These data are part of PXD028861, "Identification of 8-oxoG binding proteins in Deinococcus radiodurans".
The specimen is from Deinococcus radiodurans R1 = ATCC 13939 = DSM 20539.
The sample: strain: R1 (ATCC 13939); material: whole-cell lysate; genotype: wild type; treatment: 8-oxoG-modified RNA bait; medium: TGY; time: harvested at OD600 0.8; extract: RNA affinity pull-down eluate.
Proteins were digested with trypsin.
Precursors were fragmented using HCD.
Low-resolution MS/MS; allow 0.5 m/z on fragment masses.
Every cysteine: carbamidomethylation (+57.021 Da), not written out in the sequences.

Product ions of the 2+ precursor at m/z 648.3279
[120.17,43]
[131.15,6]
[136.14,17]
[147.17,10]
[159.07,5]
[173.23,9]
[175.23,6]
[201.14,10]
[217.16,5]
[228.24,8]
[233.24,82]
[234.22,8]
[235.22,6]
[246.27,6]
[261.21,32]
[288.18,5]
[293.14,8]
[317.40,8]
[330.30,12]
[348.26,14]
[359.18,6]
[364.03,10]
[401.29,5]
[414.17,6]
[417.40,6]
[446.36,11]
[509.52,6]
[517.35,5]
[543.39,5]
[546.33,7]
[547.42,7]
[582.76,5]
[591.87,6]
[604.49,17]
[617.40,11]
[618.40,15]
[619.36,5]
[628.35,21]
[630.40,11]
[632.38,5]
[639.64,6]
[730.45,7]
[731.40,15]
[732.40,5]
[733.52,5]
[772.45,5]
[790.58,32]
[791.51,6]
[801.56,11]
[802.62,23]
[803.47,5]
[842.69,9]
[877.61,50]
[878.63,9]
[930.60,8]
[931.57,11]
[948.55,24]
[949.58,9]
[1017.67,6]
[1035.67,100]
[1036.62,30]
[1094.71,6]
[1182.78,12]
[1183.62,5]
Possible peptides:
1. IFSASGESAEAVK	99%
Modified residues: none
Chemical formula: C56H90N14O21
Calculated mass: 1294.6405 Da
Error: +0.6 ppm
Cleavages seen: 12 of 12
Neutral mass: 1294.641 Da
Peak labels:
[120.17,43] <imm F>
[131.15,6] <n/a>
[136.14,17] <n/a>
[147.17,10] <y1>
[159.07,5] <n/a>
[173.23,9] <n/a>
[175.23,6] <n/a>
[201.14,10] <n/a>
[217.16,5] <n/a>
[228.24,8] <y2-H2O>
[233.24,82] <a2>
[234.22,8] <n/a>
[235.22,6] <n/a>
[246.27,6] <y2>
[261.21,32] <b2>
[288.18,5] <n/a>
[293.14,8] <n/a>
[317.40,8] <y3>
[330.30,12] <b3-H2O>
[348.26,14] <b3>
[359.18,6] <n/a>
[364.03,10] <n/a>
[401.29,5] <b4-H2O>
[414.17,6] <n/a>
[417.40,6] <n/a>
[446.36,11] <y4>
[509.52,6] <n/a>
[517.35,5] <y5>
[543.39,5] <n/a>
[546.33,7] <n/a>
[547.42,7] <n/a>
[582.76,5] <n/a>
[591.87,6] <y12++>
[604.49,17] <y6>
[617.40,11] <n/a>
[618.40,15] <n/a>
[619.36,5] <n/a>
[628.35,21] <n/a>
[630.40,11] <n/a>
[632.38,5] <n/a>
[639.64,6] <parent-H2O++>
[730.45,7] <n/a>
[731.40,15] <n/a>
[732.40,5] <n/a>
[733.52,5] <y7>
[772.45,5] <y8-H2O>
[790.58,32] <y8>
[791.51,6] <y8 M+1>
[801.56,11] <n/a>
[802.62,23] <n/a>
[803.47,5] <n/a>
[842.69,9] <n/a>
[877.61,50] <y9>
[878.63,9] <y9 M+1>
[930.60,8] <y10-H2O>
[931.57,11] <y10-NH3>
[948.55,24] <y10>
[949.58,9] <y10 M+1>
[1017.67,6] <y11-H2O>
[1035.67,100] <y11>
[1036.62,30] <y11 M+1>
[1094.71,6] <n/a>
[1182.78,12] <y12>
[1183.62,5] <y12 M+1>